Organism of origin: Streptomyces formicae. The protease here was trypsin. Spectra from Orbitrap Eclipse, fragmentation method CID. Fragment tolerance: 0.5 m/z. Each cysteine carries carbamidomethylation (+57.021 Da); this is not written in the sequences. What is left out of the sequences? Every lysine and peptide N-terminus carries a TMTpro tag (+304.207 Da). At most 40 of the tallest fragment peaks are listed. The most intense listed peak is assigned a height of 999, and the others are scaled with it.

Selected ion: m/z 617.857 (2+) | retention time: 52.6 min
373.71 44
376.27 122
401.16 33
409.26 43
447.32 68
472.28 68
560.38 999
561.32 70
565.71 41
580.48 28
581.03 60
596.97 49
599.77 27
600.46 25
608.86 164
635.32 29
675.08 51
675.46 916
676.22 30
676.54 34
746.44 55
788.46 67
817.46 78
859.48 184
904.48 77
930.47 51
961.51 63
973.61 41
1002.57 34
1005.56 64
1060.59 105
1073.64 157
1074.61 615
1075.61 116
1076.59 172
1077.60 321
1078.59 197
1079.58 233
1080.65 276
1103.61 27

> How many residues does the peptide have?
10 residues.

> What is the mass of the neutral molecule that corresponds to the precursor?
Multiplying (m/z − 1.00728) by 2 gives a neutral mass of 1233.699 Da.

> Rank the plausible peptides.
AALDAASGVR
Probability: 99%

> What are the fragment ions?
376.27: b(1), 401.16: y(4)-NH3, 447.32: b(2), 472.28: y(5)-NH3, 560.38: b(3) or y(6), 608.86: precursor-H2O^2, 675.46: b(4) or y(7), 746.44: b(5), 788.46: y(8), 817.46: b(6), 859.48: y(9), 904.48: b(7), 961.51: b(8), 1060.59: b(9)